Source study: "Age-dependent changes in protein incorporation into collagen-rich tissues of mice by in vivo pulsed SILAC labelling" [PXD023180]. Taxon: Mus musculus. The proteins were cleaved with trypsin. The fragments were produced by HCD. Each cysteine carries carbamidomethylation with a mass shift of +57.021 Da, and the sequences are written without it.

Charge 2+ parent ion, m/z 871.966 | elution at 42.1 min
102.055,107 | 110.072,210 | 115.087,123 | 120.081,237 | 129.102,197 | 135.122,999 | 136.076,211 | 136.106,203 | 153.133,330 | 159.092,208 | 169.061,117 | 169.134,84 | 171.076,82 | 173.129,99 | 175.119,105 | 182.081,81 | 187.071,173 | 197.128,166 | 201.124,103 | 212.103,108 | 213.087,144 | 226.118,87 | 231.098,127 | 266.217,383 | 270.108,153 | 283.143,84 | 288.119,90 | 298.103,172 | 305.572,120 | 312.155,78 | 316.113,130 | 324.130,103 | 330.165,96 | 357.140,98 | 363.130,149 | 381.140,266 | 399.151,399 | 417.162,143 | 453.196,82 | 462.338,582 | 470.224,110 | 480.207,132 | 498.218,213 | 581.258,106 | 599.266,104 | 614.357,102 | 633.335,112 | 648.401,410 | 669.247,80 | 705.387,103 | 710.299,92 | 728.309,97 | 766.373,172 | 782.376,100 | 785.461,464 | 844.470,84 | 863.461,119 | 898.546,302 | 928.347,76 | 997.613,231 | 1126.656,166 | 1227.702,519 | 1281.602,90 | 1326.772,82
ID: EGETVTEVIHGEPVIK[Label:13C(6)]
Est. probability: 99%
Molecular formula: C70[13C]6H125N19O27
Matched intensity: 69%
Backbone bonds with an ion: 12 of 15
Protein's organism: Mus musculus
Precursor neutral mass: 1741.917 Da
Order taken from the database: E1-G2, G11-E12, P13-V14
Peak assignments:
102.055,107 "a1" | 110.072,210 "Imm-H" | 115.087,123 "n/a" | 120.081,237 "n/a" | 129.102,197 "n/a" | 135.122,999 "y1-18" | 136.076,211 "n/a" | 136.106,203 "y1-17" | 153.133,330 "y1" | 159.092,208 "n/a" | 169.061,117 "b2-18" | 169.134,84 "int(PV-28)" | 171.076,82 "n/a" | 173.129,99 "int(TV-28)" | 175.119,105 "n/a" | 182.081,81 "n/a" | 187.071,173 "b2" | 197.128,166 "int(PV)" | 201.124,103 "int(TV)" | 212.103,108 "n/a" | 213.087,144 "int(ET-18)" | 226.118,87 "n/a" | 231.098,127 "int(ET)" | 266.217,383 "y2" | 270.108,153 "n/a" | 283.143,84 "n/a" | 288.119,90 "a3" | 298.103,172 "b3-18" | 305.572,120 "n/a" | 312.155,78 "int(ETV-18)" | 316.113,130 "b3" | 324.130,103 "int(HGE)" | 330.165,96 "int(ETV)" | 357.140,98 "n/a" | 363.130,149 "n/a" | 381.140,266 "n/a" | 399.151,399 "b4-18" | 417.162,143 "b4" | 453.196,82 "n/a" | 462.338,582 "y4" | 470.224,110 "n/a" | 480.207,132 "n/a" | 498.218,213 "b5-18" | 581.258,106 "n/a" | 599.266,104 "b6-18" | 614.357,102 "y11^2+" | 633.335,112 "n/a" | 648.401,410 "y6" | 669.247,80 "n/a" | 705.387,103 "n/a" | 710.299,92 "n/a" | 728.309,97 "b7-18" | 766.373,172 "n/a" | 782.376,100 "n/a" | 785.461,464 "y7" | 844.470,84 "n/a" | 863.461,119 "precursor-17^2+" | 898.546,302 "y8" | 928.347,76 "n/a" | 997.613,231 "y9" | 1126.656,166 "y10" | 1227.702,519 "y11" | 1281.602,90 "b12" | 1326.772,82 "y12"